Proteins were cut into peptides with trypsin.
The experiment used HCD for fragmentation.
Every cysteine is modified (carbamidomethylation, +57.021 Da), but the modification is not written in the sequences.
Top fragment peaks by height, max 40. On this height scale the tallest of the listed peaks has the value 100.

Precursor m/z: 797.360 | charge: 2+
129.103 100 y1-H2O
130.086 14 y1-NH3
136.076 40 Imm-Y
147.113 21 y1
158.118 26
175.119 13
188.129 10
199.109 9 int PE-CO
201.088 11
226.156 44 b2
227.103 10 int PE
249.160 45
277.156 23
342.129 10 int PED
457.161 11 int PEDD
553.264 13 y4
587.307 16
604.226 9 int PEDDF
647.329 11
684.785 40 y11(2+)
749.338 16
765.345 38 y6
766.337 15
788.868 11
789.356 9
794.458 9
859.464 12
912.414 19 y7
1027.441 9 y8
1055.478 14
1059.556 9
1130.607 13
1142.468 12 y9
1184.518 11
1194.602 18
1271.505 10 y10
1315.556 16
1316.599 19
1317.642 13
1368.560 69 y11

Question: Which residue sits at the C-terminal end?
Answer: K, that is, lysine.

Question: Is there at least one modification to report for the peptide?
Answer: None to report.

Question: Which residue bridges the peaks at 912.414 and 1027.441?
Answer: The gap equals 115.027 and corresponds to aspartate (D), which has a residue mass of 115.027.

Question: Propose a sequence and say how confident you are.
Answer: PKPEDDFPDNYEK
Confidence in the match: firm
Also possible: none found

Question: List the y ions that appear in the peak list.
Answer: y1, y4, y6, y7, y8, y9, y10 and y11.

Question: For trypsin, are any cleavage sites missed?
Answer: Zero missed sites.

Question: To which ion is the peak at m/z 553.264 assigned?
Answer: m/z 553.264 represents y4, namely the last 4 residues (NYEK), charge 1+.